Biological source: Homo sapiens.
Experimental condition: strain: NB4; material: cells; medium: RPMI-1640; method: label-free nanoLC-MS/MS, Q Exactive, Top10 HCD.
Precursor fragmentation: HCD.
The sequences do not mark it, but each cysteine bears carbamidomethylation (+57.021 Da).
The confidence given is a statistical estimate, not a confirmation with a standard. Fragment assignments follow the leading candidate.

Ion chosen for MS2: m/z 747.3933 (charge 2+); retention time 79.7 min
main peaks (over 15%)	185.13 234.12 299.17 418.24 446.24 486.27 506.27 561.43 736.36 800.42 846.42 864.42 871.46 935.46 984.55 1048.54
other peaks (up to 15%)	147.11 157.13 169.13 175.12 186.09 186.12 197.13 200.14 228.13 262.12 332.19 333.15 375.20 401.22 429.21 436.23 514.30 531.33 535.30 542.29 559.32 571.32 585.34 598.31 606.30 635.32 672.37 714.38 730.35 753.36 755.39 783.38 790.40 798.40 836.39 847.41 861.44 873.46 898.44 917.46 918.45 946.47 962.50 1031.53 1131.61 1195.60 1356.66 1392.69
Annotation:
y8 935.46
y8-CH4SO 871.46
b3 299.17
y9 1048.54
y7 864.42
y6 736.36
b4 446.24
y9-CH4SO 984.55
a4 418.24
y7-CH4SO 800.42
y4 506.27
int(NF-CO) 234.12
b2 185.13
int(NFL) 375.20
int(ANF) 333.15
y5 635.32
int(NF) 262.12
a2 157.13
y5-CH4SO 571.32
y10 1195.60
y10-CH4SO 1131.61
y6-CH4SO 672.37
a5 531.33
y1 175.12
b5 559.32
int(AN) 186.09
b4-NH3 429.21
b5-NH3 542.29
y10^2 598.31
Top candidate: LANFLAQTEALM(ox)R (confidence 0.99)
Modifications: oxidation on M12 | Matched intensity: 71% | Backbone bonds with an ion: 9 of 12 | Protein: Glucose-6-phosphate isomerase (GPI, P06744) | Species: Homo sapiens | Order not fixed by the main ion series: L1-A2, A10-M12